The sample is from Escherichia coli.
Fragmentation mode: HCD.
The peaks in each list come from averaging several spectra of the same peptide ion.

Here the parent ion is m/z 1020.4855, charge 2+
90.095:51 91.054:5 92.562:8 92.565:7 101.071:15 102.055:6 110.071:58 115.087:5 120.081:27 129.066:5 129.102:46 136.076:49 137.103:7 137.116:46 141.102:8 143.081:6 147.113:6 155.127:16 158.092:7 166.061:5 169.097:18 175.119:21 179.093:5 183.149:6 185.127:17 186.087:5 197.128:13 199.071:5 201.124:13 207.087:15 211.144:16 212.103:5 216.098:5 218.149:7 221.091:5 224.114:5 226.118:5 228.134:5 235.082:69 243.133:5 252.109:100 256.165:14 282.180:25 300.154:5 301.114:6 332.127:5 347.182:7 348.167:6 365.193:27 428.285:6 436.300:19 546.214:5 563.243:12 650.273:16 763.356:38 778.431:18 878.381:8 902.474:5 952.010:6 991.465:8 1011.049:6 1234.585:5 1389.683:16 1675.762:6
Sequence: NHLNGN(deam)GVEIIDISPMGCR
Confidence: 60%
Other candidates: NHLN(deam)GNGVEIIDISPMGCR - 40%
Localization is not certain.
Source protein: S-ribosylhomocysteine lyase (luxS, P45578)
Assigned peaks (first sequence): y1 at 175.119, y5 at 563.243, y6 at 650.273, y7 at 763.356, y8 at 878.381, y9 at 991.465, y13 at 1389.683, y16 at 1675.762, b2 at 252.109, b3 at 365.193, y1-NH3 at 158.092, y5-NH3 at 546.214, b2-NH3 at 235.082, b3-H2O at 347.182, b3-NH3 at 348.167, a2 at 224.114, internal IS at 201.124, internal LN at 228.134, internal EI at 243.133, imm E at 102.055, imm H at 110.071